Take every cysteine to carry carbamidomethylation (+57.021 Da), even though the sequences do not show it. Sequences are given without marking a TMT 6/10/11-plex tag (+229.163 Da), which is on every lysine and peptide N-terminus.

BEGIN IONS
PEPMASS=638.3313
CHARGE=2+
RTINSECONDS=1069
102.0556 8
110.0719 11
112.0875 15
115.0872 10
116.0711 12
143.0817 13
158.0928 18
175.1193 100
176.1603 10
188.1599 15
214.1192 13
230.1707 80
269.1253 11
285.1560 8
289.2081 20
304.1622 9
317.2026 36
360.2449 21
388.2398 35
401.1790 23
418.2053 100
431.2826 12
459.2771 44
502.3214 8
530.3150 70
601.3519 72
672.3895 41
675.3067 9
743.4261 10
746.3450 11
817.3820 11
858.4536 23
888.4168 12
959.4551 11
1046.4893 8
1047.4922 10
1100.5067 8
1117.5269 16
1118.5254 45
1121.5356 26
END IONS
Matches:
* SAAAAAADNER 99%
Modified residues: only the fixed ones | Intensity explained: 83% | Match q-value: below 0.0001 | From protein: Disabled homolog 2-interacting protein (Dab2ip, Q3UHC7) | Location: 111-121 | Observed mass: 1274.648 Da | Residues the ladder does not order: none
Fragment assignments: 102.0556 imm. E; 112.0875 imm. R-NH3; 115.0872 int(AA-CO); 143.0817 int(AA); 158.0928 y1-NH3+; 175.1193 y1+; 214.1192 int(AAA); 230.1707 tag ion; 285.1560 int(AAAA); 289.2081 a1+; 304.1622 y2+; 317.2026 b1+; 360.2449 a2+; 388.2398 b2+; 401.1790 y3-NH3+; 418.2053 y3+; 431.2826 a3+; 459.2771 b3+; 502.3214 a4+; 530.3150 b4+; 601.3519 b5+; 672.3895 b6+; 675.3067 y6+; 743.4261 b7+; 746.3450 y7+; 817.3820 y8+; 858.4536 b8+; 888.4168 y9+; 959.4551 y10+

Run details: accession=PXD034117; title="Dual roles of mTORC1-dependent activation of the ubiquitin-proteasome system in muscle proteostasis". Sample: Mus musculus. Sample conditions: material: skeletal muscle. The peptides result from digestion with trypsin. Mass spectrometer: Q Exactive HF.